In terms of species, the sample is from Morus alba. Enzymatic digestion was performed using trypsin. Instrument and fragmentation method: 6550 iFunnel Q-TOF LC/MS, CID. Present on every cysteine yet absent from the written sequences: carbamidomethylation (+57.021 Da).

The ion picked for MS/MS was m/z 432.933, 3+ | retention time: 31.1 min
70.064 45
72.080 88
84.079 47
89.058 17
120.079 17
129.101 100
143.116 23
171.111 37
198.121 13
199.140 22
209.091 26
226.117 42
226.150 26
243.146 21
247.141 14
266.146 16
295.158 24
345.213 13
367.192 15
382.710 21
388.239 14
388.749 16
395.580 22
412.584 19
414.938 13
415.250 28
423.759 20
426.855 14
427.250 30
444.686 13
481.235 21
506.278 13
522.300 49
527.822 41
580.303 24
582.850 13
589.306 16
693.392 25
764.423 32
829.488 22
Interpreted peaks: 522.300: y4, 829.488: y7, 415.250: y7²⁺, 527.822: y9²⁺, 243.146: b2, 388.239: b7²⁺, 226.117: b2-NH3, 427.250: p-NH3³⁺, 70.064: imm. P, 72.080: imm. V, 84.079: imm. K-NH3, 120.079: imm. F
Candidate sequences:
1. NKPKPPIFVTR: 90%
Precursor neutral mass: 1295.777 Da; Stretches of unproven order: N1-K2, P3-K4, P5-I7, F8-R11
Further peaks fit a co-eluting peptide: VALVNYGK, 2+, precursor 432.25. Ions: 171.111: b2, 481.235: y4, 580.303: y5, 693.392: y6, 764.423: y7